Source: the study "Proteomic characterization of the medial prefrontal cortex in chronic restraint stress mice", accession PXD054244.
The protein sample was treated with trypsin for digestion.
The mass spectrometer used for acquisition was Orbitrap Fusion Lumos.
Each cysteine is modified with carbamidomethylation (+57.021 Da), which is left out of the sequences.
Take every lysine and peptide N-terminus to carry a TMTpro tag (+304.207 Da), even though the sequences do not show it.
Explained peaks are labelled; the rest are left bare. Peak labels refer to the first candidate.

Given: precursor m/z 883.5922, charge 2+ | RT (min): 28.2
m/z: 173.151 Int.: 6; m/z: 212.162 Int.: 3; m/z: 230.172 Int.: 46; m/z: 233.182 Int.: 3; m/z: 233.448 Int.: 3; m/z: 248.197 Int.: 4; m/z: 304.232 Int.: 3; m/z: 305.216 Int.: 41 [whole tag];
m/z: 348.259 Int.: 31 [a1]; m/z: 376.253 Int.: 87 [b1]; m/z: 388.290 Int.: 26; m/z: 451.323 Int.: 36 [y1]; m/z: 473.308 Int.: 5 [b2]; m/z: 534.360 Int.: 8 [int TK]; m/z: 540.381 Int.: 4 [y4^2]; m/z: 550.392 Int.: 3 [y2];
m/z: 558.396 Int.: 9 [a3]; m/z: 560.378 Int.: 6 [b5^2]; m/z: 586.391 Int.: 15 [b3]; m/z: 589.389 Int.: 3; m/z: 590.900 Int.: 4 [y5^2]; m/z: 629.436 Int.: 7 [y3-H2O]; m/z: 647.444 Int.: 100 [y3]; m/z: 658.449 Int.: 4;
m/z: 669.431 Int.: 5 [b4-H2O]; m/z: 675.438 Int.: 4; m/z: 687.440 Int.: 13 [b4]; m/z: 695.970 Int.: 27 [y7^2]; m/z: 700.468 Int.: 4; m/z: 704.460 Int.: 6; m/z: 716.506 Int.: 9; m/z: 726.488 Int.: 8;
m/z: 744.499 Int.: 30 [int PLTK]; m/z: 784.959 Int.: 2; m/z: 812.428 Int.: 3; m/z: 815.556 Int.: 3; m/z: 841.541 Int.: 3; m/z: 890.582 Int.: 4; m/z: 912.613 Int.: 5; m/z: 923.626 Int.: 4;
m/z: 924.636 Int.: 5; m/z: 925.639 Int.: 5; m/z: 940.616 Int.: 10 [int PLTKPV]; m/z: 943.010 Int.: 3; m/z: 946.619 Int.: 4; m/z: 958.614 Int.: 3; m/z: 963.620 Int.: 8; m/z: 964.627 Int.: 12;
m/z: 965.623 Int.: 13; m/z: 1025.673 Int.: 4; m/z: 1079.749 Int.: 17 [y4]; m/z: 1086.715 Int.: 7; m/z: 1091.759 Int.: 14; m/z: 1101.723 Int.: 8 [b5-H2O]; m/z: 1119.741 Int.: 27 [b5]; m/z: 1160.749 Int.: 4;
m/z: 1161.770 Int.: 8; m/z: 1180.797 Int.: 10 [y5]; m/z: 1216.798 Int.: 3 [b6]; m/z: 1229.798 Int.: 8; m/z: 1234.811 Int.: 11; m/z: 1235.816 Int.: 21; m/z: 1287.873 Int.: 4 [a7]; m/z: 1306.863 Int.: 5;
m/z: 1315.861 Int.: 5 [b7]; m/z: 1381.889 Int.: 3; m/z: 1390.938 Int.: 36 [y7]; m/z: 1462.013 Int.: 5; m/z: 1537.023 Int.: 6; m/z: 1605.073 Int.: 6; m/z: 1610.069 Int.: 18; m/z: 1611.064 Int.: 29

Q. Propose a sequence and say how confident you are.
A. APLTKPVK
Match confidence: 99%

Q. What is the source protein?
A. Cell cycle exit and neuronal differentiation protein 1 (Cend1, Q9JKC6), residues 34 to 41.

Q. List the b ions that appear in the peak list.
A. b1, b2, b3, b4, b5, b6 and b7.

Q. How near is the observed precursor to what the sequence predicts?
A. A theoretical m/z of 883.5896 puts the error at +2.9 ppm.